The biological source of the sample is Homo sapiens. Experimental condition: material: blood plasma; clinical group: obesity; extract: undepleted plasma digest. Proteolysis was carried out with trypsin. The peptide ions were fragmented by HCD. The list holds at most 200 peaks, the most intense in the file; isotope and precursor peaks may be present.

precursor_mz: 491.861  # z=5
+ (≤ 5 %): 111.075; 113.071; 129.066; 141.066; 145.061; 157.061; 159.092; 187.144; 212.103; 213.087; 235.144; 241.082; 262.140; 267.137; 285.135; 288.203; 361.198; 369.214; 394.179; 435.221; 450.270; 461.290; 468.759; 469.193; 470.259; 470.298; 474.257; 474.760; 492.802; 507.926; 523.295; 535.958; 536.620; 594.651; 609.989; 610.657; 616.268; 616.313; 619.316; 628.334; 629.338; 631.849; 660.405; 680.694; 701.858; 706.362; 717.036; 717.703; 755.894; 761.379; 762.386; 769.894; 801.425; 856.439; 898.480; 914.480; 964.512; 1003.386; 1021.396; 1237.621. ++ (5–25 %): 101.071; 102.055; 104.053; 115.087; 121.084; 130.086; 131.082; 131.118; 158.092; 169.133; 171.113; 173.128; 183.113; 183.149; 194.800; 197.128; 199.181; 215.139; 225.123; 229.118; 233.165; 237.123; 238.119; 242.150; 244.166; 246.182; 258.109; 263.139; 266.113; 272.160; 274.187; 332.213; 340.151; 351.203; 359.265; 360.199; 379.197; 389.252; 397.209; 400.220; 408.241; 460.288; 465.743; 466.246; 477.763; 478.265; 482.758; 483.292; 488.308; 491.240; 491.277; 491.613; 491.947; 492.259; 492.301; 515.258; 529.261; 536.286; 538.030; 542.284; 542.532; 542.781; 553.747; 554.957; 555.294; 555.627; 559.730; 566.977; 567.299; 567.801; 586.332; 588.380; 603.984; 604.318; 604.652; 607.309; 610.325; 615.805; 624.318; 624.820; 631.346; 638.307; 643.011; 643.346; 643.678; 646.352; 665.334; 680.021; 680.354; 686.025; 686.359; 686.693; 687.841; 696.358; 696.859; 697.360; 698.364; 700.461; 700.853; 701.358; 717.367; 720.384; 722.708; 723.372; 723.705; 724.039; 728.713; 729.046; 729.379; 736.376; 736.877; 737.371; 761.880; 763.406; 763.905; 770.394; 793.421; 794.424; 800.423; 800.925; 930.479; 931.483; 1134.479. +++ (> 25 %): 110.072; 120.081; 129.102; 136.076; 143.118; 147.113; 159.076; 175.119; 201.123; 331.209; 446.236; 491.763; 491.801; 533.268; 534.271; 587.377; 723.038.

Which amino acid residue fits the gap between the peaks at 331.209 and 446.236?
The observed gap, 115.027, agrees with the residue mass of aspartate (D), 115.027.

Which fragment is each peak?
y1 at 175.119, y2 at 274.187, y3 at 331.209, y4 at 446.236, y5 at 533.268, y5^2+ at 267.137, y6 at 646.352, y7 at 793.421, y8 at 930.479, y8^2+ at 465.743, y10^2+ at 615.805, y11^2+ at 665.334, y12^2+ at 700.853, y13^2+ at 736.376, y14^2+ at 800.423, y15^3+ at 566.977, y16^2+ at 914.480, y16^3+ at 609.989, y17^3+ at 643.011, y18^3+ at 686.025, y19^3+ at 728.713, b2 at 159.076, b3 at 272.160, b4 at 400.220, b5 at 529.261, b6 at 628.334, b8 at 856.439, b14^2+ at 763.406, b15^3+ at 554.957, b16^3+ at 603.984, y1-NH3 at 158.092, y5-H2O at 515.258, b2-H2O at 141.066, b6-H2O at 610.325, a2 at 131.082, a3 at 244.166, int(GL-CO) at 143.118, int(GL) at 171.113, int(IS-CO) at 173.128, int(IS-H2O) at 183.113, int(IS) at 201.123, int(EV) at 229.118, int(VY-CO) at 235.144, int(LQ) at 242.150, int(QE) at 258.109, int(VY) at 263.139, int(HF) at 285.135, int(LQEV) at 470.259, Q immonium at 101.071, E immonium at 102.055, H immonium at 110.072, F immonium at 120.081, Y immonium at 136.076, H immonium 13C at 111.075, F immonium 13C at 121.084, y3 13C at 332.213, y8^2+ 13C at 466.246, y5 13C at 534.271, b15^3+ 13C at 555.294, b15^3+ 13C2 at 555.627, b16^3+ 13C at 604.318, b16^3+ 13C2 at 604.652, y17^3+ 13C at 643.346, y17^3+ 13C2 at 643.678, y18^3+ 13C at 686.359, y18^3+ 13C2 at 686.693, y12^2+ 13C at 701.358, y12^2+ 13C2 at 701.858, y19^3+ 13C at 729.046, y19^3+ 13C2 at 729.379, y13^2+ 13C at 736.877, b14^2+ 13C at 763.905, y7 13C at 794.424, y14^2+ 13C at 800.925, y14^2+ 13C2 at 801.425, y8 13C at 931.483

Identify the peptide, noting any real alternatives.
{"TGLQEVEVKAAVYHHFISDGVR": "99%"}

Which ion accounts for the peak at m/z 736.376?
Ion: y13^2+. m/z: 736.376. Corresponds to the last 13 residues (AAVYHHFISDGVR), charge 2+.